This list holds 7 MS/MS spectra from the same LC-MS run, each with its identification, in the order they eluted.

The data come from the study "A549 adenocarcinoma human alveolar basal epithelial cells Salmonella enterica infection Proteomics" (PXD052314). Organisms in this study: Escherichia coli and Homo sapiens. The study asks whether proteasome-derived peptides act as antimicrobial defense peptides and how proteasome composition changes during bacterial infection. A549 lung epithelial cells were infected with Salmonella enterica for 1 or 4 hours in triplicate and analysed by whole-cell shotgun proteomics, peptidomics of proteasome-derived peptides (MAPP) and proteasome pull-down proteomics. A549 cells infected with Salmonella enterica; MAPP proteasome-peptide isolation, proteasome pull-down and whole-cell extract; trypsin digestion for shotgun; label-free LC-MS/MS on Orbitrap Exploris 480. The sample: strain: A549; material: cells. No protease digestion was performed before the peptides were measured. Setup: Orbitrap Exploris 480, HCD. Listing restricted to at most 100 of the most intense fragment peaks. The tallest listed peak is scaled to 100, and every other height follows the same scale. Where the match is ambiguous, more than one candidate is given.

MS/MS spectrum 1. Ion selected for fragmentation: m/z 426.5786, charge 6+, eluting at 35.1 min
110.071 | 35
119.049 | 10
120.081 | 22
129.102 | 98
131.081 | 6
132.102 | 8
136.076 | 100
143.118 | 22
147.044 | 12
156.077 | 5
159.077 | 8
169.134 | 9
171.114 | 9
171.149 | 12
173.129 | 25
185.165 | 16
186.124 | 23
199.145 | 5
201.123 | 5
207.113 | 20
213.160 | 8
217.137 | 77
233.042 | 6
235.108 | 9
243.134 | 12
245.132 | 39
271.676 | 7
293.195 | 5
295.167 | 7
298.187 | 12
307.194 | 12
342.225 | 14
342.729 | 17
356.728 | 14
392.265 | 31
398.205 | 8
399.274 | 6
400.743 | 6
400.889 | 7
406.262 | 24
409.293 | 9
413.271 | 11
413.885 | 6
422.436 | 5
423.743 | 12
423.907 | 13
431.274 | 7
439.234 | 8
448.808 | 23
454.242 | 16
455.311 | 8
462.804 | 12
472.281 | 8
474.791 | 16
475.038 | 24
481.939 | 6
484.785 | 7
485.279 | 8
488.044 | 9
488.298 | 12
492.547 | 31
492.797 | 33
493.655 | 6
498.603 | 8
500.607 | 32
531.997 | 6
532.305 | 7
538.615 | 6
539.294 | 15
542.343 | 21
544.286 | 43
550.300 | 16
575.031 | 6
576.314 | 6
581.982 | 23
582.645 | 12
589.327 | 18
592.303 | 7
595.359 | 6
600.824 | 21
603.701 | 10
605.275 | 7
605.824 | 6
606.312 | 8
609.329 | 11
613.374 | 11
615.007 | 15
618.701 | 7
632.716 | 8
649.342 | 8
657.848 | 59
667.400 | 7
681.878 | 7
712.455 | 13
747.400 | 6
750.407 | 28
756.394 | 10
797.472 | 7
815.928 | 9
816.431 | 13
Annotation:
mz,ion
156.077,y1
484.785,y8(2+)
550.300,y9(2+)
600.824,y10(2+)
400.889,y10(3+)
657.848,y11(2+)
750.407,y13(2+)
500.607,y13(3+)
815.928,y14(2+)
544.286,y14(3+)
581.982,y15(3+)
615.007,y16(3+)
201.123,b2
542.343,b5
271.676,b5(2+)
613.374,b6
307.194,b6(2+)
712.455,b7
356.728,b7(2+)
406.262,b8(2+)
462.804,b9(2+)
649.342,y11-NH3(2+)
298.187,b6-H2O(2+)
173.129,a2
423.743,precursor-NH3(6+)
342.225,int RGK
455.311,int LRGK
110.071,imm. H
423.907,precursor-NH3(6+) iso1
816.431,y14(2+) iso1
Call: SLRGKAVVLMGKNTMMRKAIRGH (prob. 99%)
Mods: none
Molecular formula: C108H196N38O27S3
Error: -0.6 ppm
Intensity explained: 33%
From protein: Large ribosomal subunit protein uL10 (RPLP0, P05388)

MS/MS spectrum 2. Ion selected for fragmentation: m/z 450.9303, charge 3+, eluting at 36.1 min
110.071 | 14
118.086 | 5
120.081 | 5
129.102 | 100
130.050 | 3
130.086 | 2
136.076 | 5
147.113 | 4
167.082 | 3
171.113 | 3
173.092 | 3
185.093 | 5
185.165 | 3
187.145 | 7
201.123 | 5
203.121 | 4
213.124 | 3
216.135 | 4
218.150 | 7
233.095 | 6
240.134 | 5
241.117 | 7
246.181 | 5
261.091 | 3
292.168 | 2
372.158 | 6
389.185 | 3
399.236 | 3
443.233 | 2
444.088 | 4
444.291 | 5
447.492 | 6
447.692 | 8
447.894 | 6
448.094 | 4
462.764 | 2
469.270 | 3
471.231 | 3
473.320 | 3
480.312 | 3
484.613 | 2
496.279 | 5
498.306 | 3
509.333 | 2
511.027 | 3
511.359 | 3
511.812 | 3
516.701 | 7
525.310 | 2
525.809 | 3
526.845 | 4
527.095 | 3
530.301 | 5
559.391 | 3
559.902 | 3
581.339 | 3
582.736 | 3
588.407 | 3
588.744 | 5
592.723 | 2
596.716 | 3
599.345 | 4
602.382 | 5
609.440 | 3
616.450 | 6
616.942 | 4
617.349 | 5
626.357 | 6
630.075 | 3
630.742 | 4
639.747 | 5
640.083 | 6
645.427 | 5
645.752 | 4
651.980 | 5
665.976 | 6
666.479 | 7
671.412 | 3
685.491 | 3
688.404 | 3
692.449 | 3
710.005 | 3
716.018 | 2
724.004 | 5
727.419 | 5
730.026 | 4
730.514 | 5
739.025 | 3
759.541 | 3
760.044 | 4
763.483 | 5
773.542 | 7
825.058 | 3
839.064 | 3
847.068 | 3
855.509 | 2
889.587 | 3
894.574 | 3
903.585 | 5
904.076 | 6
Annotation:
mz,ion
118.086,y1
246.181,y2
496.279,y4
130.050,b1
399.236,b3
498.306,b4
599.345,b5
727.419,b6
855.509,b7
617.349,b10(2+)
581.339,b5-H2O
462.764,b8-H2O(2+)
136.076,imm. Y
Call: (ac)-SIRVTQKSYKV (prob. 90%)
Mods: acetylation on the N-terminus
Molecular formula: C60H103N17O18
Error: +1.8 ppm
Intensity explained: 10%
From protein: Keratin, type II cytoskeletal 8 (KRT8, P05787)

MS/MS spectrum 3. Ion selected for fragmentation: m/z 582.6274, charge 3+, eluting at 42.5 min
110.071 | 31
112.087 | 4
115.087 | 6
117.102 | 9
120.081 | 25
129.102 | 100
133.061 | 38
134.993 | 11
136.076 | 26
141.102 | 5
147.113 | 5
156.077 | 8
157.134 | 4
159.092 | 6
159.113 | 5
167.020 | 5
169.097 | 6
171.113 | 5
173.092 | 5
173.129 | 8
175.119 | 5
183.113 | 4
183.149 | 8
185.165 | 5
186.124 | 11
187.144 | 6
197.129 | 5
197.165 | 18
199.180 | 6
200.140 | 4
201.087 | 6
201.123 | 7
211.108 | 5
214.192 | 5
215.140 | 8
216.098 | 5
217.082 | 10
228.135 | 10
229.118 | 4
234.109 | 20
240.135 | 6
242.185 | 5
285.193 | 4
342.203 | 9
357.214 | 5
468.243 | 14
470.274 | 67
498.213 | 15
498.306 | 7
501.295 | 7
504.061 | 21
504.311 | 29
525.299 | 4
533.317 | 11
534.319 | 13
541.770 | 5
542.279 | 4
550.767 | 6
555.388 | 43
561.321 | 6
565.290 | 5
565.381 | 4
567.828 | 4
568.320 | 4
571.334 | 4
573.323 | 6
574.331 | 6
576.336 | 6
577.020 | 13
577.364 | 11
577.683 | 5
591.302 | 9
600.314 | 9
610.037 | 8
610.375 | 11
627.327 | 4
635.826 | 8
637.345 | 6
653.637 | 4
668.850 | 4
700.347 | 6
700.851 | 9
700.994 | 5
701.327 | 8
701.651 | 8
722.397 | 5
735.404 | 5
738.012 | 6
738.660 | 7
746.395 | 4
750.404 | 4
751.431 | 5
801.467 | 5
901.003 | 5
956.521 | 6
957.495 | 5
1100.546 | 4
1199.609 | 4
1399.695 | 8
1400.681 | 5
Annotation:
mz,ion
133.061,y1
234.109,y2
1100.546,b9
550.767,b9(2+)
1199.609,b10
600.314,b10(2+)
635.826,b11(2+)
1399.695,b12
700.347,b12(2+)
216.098,y2-H2O
217.082,y2-NH3
1400.681,y12-NH3
240.135,b2-H2O
541.770,b9-H2O(2+)
591.302,b10-H2O(2+)
110.071,imm. H
136.076,imm. Y
700.851,b12(2+) iso1
Call: EKAYHEQLTVAEITN (prob. 90%)
Mods: none
Molecular formula: C76H120N20O27
Error: -1.6 ppm
Intensity explained: 21%
From protein: Tubulin alpha-1C chain (TUBA1C, Q9BQE3)

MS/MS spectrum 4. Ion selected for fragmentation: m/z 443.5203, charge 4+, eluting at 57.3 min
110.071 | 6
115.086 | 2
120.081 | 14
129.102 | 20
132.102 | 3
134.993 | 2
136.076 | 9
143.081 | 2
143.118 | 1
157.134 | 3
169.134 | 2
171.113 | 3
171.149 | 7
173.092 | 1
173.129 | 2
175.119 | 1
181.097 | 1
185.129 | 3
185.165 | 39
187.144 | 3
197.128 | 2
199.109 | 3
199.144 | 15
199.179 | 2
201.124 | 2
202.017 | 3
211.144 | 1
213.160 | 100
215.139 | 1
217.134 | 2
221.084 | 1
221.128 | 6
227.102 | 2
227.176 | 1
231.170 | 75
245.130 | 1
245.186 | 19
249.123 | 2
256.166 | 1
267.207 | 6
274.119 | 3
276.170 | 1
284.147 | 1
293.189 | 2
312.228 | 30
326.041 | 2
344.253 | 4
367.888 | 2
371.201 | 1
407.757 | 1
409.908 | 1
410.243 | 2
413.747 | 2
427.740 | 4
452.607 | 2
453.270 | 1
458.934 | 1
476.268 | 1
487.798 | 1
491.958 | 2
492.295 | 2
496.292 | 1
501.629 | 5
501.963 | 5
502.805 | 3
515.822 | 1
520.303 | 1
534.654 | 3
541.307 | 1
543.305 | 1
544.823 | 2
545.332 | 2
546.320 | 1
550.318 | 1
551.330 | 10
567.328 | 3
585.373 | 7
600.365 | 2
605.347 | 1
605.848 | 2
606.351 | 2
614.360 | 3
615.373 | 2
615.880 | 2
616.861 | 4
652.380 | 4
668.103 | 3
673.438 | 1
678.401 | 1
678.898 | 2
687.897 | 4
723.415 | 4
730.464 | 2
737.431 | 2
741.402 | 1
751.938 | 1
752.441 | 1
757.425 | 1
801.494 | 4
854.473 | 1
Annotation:
mz,ion
175.119,y1
673.438,y6
730.464,y7
801.494,y8
515.822,y10(2+)
567.328,y11(2+)
616.861,y12(2+)
652.380,y13(2+)
687.897,y14(2+)
458.934,y14(3+)
723.415,y15(2+)
520.303,y16(3+)
213.160,b2
678.898,y14-H2O(2+)
541.307,b12-NH3(2+)
185.165,a2
256.166,int LAA
Call: VLLAAAVCTKAGKAIVSR (prob. 99%)
Mods: none
Molecular formula: C78H143N23O21S
Error: -1.6 ppm
Intensity explained: 32%
From protein: Coatomer subunit delta (ARCN1, P48444)

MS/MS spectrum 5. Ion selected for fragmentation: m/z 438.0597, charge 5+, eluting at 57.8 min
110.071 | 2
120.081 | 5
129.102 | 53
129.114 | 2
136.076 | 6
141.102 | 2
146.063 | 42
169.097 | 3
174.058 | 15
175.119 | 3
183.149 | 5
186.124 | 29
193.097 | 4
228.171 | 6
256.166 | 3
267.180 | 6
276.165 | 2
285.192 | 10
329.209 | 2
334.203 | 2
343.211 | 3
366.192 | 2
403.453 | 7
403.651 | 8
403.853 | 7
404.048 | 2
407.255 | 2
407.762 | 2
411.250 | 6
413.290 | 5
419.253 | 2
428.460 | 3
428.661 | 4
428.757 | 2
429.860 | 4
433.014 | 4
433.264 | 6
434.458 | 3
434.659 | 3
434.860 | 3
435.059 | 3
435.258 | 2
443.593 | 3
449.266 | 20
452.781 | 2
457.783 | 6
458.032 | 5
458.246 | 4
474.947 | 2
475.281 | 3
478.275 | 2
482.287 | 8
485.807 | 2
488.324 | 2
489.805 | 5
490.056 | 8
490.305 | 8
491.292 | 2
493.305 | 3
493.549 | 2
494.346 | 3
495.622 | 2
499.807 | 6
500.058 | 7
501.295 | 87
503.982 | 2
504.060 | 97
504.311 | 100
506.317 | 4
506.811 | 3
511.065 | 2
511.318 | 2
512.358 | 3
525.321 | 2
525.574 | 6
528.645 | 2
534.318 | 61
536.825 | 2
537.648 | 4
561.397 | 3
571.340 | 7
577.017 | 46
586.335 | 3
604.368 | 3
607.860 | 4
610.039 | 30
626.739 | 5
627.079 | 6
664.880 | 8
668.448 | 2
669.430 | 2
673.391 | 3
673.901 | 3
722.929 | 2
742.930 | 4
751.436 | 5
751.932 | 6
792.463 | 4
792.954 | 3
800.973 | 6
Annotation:
mz,ion
175.119,y1
276.165,y2
488.324,y4
407.762,y7(2+)
411.250,y11(3+)
673.391,y12(2+)
449.266,y12(3+)
722.929,y13(2+)
482.287,y13(3+)
751.436,y14(2+)
501.295,y14(3+)
800.973,y15(2+)
534.318,y15(3+)
577.017,y16(3+)
610.039,y17(3+)
403.453,y19(5+)
174.058,b1
458.246,b4
586.335,b5
343.211,b6(2+)
478.275,b9(2+)
607.860,y11-NH3(2+)
664.880,y12-NH3(2+)
742.930,y14-NH3(2+)
792.463,y15-NH3(2+)
334.203,b6-H2O(2+)
146.063,a1
434.458,precursor-H2O(5+)
434.659,precursor-NH3(5+)
186.124,int GK
228.171,int KV
256.166,int VGV
285.192,int GKV
413.290,int GKVK
120.081,imm. F
129.114,imm. R
403.651,y19(5+) iso1
403.853,y19(5+) iso2
434.860,precursor-NH3(5+) iso1
435.059,precursor-NH3(5+) iso2
435.258,precursor-NH3(5+) iso3
751.932,y14(2+) iso1
Call: (ac)-MGKVKVGVNGFGRIGRLVTR (prob. 99%)
Mods: acetylation on the N-terminus
Molecular formula: C96H168N32O24S
Error: -0.4 ppm
Intensity explained: 52%
From protein: Glyceraldehyde-3-phosphate dehydrogenase (GAPDH, P04406)

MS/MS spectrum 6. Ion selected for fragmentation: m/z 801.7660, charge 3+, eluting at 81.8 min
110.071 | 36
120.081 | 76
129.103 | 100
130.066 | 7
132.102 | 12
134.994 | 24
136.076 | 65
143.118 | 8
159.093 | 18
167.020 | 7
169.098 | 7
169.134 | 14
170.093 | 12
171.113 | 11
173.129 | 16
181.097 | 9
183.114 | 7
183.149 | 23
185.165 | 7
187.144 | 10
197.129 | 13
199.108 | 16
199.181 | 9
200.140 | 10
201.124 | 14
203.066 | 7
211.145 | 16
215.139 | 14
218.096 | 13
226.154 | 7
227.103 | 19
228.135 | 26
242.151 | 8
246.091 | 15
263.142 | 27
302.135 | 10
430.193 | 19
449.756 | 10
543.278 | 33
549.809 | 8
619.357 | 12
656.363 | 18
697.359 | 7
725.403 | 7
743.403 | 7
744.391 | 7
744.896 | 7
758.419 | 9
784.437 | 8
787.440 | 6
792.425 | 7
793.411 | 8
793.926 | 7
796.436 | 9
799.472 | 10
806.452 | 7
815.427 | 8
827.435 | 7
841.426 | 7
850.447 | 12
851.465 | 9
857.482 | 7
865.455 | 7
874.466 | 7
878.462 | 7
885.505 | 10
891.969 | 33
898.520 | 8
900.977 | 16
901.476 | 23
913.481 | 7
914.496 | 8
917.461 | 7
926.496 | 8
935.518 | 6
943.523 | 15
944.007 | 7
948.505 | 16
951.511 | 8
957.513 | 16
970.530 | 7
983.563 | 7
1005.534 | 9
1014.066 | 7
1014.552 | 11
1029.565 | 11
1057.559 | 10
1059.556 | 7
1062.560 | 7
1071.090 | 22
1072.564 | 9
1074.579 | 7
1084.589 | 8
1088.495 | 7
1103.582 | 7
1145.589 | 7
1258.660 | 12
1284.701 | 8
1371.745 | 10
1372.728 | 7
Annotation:
mz,ion
132.102,y1
263.142,y2
1062.560,y10
874.466,y17(2+)
203.066,b2
302.135,b3
430.193,b4
543.278,b5
656.363,b6
885.505,b8
1057.559,b10
850.447,b17(2+)
900.977,b18(2+)
957.513,b19(2+)
758.419,y7-NH3
865.455,y17-H2O(2+)
891.969,b18-H2O(2+)
948.505,b19-H2O(2+)
1005.534,b20-NH3(2+)
1029.565,a10
228.135,int VGA
901.476,b18(2+) iso1
Call: SDVQLIKTGDKVGASEATLLNML (prob. 99%)
Mods: none
Molecular formula: C103H179N27O36S
Error: +1.5 ppm
Intensity explained: 25%

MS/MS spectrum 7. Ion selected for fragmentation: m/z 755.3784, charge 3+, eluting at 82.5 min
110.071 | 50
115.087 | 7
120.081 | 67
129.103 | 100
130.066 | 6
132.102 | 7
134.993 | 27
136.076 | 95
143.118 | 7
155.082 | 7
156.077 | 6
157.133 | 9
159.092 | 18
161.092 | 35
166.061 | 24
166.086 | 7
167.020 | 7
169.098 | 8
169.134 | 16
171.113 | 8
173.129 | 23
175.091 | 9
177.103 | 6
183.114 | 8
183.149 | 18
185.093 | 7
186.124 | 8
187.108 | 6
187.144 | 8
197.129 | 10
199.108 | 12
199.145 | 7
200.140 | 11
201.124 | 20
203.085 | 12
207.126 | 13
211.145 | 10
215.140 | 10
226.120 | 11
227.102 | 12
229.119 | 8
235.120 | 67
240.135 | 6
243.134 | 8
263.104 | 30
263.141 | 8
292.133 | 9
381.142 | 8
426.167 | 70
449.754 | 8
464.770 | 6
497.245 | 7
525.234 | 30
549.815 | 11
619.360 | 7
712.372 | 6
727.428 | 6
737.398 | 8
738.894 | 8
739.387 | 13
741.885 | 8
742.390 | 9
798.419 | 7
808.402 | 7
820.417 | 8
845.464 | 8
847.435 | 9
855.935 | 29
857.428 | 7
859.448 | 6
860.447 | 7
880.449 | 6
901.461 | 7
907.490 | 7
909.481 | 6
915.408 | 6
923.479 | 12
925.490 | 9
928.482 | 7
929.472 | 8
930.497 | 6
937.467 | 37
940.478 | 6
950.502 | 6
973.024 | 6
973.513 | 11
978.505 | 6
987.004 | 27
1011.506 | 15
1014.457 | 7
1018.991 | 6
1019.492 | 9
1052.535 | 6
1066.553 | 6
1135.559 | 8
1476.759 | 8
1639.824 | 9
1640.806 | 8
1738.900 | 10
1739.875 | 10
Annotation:
mz,ion
161.092,y2
292.133,y3
235.120,b2
808.402,b7
1135.559,b10
741.885,b13(2+)
798.419,b14(2+)
855.935,b15(2+)
937.467,b16(2+)
987.004,b17(2+)
207.126,a2
110.071,imm. H
120.081,imm. F
136.076,imm. Y
742.390,b13(2+) iso1
Call: PHPLTFDVNNPLHLDYVMAA (prob. 90%)
Mods: none
Molecular formula: C104H154N26O29S
Error: +1.7 ppm
Intensity explained: 33%
From protein: Ubiquitin-like modifier-activating enzyme 1 (UBA1, P22314)